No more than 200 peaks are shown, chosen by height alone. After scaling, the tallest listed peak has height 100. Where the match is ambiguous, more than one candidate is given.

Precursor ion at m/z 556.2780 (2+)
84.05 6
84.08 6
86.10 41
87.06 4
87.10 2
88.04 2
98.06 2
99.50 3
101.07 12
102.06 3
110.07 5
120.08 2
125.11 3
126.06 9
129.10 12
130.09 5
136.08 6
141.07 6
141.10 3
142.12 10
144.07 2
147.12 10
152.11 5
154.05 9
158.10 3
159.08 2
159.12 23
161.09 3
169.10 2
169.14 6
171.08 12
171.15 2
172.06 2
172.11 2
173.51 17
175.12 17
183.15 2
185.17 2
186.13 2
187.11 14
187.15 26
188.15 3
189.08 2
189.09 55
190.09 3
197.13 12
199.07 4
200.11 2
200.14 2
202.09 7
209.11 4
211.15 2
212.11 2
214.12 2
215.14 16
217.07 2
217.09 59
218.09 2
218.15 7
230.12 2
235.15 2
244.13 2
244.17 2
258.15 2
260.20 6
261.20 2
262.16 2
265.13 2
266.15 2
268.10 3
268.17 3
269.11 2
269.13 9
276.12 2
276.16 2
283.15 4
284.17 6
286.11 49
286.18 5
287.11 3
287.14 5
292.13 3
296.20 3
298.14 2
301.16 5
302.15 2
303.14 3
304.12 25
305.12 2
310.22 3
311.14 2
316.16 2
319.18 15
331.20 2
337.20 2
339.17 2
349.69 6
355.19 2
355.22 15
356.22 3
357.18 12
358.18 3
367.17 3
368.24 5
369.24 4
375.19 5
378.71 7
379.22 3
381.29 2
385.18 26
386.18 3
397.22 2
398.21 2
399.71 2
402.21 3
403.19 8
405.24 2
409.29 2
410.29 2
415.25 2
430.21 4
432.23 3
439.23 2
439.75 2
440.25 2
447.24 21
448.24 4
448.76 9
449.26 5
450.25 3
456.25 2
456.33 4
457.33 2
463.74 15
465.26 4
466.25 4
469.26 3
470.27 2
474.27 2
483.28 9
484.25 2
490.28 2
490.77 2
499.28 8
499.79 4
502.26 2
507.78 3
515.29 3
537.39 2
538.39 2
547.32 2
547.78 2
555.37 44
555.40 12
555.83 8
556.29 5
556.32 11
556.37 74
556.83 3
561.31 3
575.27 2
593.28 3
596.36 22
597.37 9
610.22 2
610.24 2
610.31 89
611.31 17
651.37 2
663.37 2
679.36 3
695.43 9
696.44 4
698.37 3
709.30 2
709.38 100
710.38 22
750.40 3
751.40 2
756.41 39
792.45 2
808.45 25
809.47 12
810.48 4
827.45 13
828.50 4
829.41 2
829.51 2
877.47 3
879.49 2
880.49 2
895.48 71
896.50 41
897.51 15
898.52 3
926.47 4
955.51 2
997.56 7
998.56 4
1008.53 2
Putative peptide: SESVVYQGSR (0.99)
Modified residues: none
Chemical formula: C46H74N14O18
Mass error: +9.8 ppm
Intensity explained: 45%
Bond coverage: 8 of 9
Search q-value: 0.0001
From protein: Protein disulfide-isomerase (PDI1, P17967)
Species: Saccharomyces cerevisiae
Stretches of unproven order: S1-E2
Labelled peaks:
m/z 84.05: Imm-E-H2O
m/z 101.07: Imm-Q
m/z 102.06: Imm-E
m/z 136.08: Imm-Y
m/z 158.10: y1-NH3
m/z 159.12: int SV-CO
m/z 169.10: int SV-H2O
m/z 175.12: y1
m/z 187.11: int SV
m/z 189.09: a2
m/z 190.09: a2+i
m/z 199.07: b2-H2O
m/z 217.09: b2
m/z 218.09: b2+i
m/z 262.16: y2
m/z 268.17: int SVV-H2O
m/z 276.12: a3
m/z 286.11: b3-H2O
m/z 286.18: int SVV
m/z 287.11: b3-H2O+i
m/z 292.13: int YQ
m/z 298.14: int ESV-H2O
m/z 302.15: y3-NH3
m/z 304.12: b3
m/z 305.12: b3+i
m/z 316.16: int ESV
m/z 319.18: y3
m/z 355.19: y6²⁺
m/z 375.19: a4
m/z 385.18: b4-H2O
m/z 386.18: b4-H2O+i
m/z 403.19: b4
m/z 430.21: y4-NH3
m/z 439.23: y8-H2O²⁺
m/z 447.24: y4
m/z 448.24: y4+i
m/z 474.27: a5
m/z 484.25: b5-H2O
m/z 490.28: int VVYQ
m/z 502.26: b5
m/z 593.28: y5-NH3
m/z 610.31: y5
m/z 611.31: y5+i
m/z 709.38: y6
m/z 710.38: y6+i
m/z 808.45: y7
m/z 877.47: y8-H2O
m/z 895.48: y8
Probable co-eluting peptide: LTSNVLQHAK (2+), giving y1 147.12, b2 215.14, y2 218.15, y3 355.22, y4 483.28, b5 515.29, y5 596.36, y6 695.43, y9 997.56

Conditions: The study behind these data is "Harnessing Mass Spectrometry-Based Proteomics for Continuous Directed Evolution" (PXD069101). Taxonomy: Saccharomyces cerevisiae. The sample: method: nano C18 LC, Orbitrap Fusion DDA, label-free. Proteolytic enzyme: trypsin. For these spectra the fragmentation method was HCD.